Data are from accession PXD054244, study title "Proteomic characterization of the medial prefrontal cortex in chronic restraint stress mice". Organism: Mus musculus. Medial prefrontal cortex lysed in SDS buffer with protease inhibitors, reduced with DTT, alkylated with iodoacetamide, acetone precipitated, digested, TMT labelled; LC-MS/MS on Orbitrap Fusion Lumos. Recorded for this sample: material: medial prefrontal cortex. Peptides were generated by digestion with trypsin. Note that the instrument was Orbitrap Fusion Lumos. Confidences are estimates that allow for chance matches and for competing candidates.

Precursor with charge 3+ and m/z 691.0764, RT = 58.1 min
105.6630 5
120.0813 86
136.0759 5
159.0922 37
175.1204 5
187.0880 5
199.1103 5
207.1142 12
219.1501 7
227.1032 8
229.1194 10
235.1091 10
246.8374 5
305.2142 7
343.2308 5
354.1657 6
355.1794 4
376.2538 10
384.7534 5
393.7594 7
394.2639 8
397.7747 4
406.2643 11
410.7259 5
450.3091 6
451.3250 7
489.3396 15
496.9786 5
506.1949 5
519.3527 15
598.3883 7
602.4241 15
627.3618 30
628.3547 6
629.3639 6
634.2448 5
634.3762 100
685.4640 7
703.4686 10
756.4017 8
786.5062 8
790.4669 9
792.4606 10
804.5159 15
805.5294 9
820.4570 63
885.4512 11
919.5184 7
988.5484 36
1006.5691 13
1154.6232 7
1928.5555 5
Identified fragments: 175.1204 is y1 +R, 627.3618 is y6, 756.4017 is y7 +E, 885.4512 is y8 +E, 1154.6232 is y11 +GVL, 376.2538 is b1 +[TMTpro]-A, 489.3396 is b2 +I, 602.4241 is b3 +L, 703.4686 is b4 +T, 804.5159 is b5 +T, 685.4640 is b4-H2O, 786.5062 is b5-H2O, 305.2142 is cleaved tag
Leading candidate: [TMTpro]-AILTTIGVLEEPLGNAR
Chance of being right: 99%
Also possible: none close
Chemical formula: C86[13C]7H160N22[15N]2O28; Calculated monoisotopic mass: 2070.2009 Da; Precursor error: +3.1 ppm; Explained intensity: 21%; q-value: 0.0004; Protein's organism: Mus musculus; Precursor neutral mass: 2070.207 Da